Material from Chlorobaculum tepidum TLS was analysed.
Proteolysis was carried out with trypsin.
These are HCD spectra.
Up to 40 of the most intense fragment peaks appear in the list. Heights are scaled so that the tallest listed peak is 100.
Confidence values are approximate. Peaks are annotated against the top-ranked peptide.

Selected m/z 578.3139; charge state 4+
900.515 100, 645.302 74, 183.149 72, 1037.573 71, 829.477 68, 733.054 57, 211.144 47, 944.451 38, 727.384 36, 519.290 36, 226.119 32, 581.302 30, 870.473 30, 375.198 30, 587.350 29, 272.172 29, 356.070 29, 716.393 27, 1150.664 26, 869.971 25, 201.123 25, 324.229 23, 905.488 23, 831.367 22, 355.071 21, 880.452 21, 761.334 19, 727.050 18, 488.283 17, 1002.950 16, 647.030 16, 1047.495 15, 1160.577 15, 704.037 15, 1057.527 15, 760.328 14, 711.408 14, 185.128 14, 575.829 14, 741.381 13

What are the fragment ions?
y(3) +AER 375.198
y(4) +I 488.283
y(5) +V 587.350
y(6) +E 716.393
y(7) +L 829.477
y(8) +A 900.515
y(9) +H 1037.573
y(9)++ 519.290
y(10) +L 1150.664
y(10)++ 575.829
y(13)++ +SAL 711.408
y(16)++ +TSE 869.971
y(17)++ +A 905.488
y(20)+++ +GDK 704.037
y(21)+++ +S 733.054
b(2) +IS 201.123
b(11) 1047.495
b(12) +L 1160.577
b(15)++ +LHA 741.381
int(AL) 185.128
y(16)++ iso1 870.473

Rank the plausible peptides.
#1 ISGDKATSESALLHALEVIAER [0.99]

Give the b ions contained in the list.
b2, b11, b12 and b15.

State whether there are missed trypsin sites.
Yes, 1: after K5.

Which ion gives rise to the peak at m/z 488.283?
Assignment for m/z 488.283: y(4), i.e. the last 4 residues (IAER), charge 1+.